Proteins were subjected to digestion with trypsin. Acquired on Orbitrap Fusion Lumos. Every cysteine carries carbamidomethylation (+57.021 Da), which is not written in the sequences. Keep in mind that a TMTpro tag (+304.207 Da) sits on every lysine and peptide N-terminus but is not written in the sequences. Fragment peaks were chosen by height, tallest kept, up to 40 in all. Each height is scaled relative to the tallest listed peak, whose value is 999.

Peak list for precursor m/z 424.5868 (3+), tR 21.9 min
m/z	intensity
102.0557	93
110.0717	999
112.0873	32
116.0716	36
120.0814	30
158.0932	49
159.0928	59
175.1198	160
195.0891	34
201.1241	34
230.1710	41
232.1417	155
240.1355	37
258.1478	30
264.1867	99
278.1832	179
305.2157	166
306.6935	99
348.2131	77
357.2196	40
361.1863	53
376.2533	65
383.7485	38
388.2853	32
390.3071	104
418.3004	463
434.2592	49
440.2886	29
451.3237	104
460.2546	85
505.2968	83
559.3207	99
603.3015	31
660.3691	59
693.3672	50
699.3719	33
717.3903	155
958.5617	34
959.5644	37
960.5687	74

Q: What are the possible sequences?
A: {"LHGTVVEGR": "99%"}

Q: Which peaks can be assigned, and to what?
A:
175.1198	y1+ +R
232.1417	y2+ +G
361.1863	y3+ +E
460.2546	y4+ +V
559.3207	y5+ +V
660.3691	y6+ +T
717.3903	y7+ +G
418.3004	b1+ +L
278.1832	b2++ +H
306.6935	b3++ +G
357.2196	b4++ +T
158.0932	y1-NH3+
699.3719	y7-H2O+
348.2131	b4-H2O++
390.3071	a1+
195.0891	HG internal
201.1241	TV internal
240.1355	GTV-H2O internal
258.1478	GTV internal
102.0557	imm. E
110.0717	imm. H
112.0873	imm. R-NH3
305.2157	whole tag

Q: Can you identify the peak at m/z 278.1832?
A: What appears at m/z 278.1832 is b2++, namely the first 2 residues (LH), charge 2+.